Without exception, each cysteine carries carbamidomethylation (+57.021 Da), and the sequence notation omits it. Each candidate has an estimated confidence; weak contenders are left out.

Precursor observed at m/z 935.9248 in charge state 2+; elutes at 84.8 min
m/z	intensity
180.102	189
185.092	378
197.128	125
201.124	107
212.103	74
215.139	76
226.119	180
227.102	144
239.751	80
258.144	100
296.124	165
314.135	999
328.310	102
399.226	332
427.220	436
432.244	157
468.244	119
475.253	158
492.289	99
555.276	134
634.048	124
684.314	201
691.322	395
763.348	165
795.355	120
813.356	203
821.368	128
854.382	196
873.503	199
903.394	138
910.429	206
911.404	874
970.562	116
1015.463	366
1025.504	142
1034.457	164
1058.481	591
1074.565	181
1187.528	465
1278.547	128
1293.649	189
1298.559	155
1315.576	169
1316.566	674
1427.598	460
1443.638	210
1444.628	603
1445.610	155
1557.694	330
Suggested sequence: SPELQEEFGYNAETQ(+0.98)K
Confidence: 0.60
Next best: SPELQEEFGYN(+0.98)AETQK (0.35)
These differ only in where the modification sits.
Protein match: Arfaptin-2 (ARFIP2, P53365); Residues: 175-190; Protein's organism: Homo sapiens
Fragment matches (top candidate): b2 185.092, int. PE 227.102, y2-H2O 258.144, b3-H2O 296.124, b3 314.135, a4 399.226, b4 427.220, int. PELQ 468.244, b5 555.276, b6 684.314, y6 691.322, b7-H2O 795.355, b7 813.356, y7 854.382, y8 911.404, y9 1058.481, y10 1187.528, y11-H2O 1298.559, y11 1316.566, y12-NH3 1427.598, y12 1444.628, y13 1557.694

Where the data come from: The analysed material came from Homo sapiens. Experimental condition: run type: fraction series; material: cell lysate tryptic digest; method: 2D SCX-RP UHPLC-MS/MS, long gradients; fraction: SCX 10 mM salt step. The peptides result from digestion with trypsin. Fragmentation mode: HCD.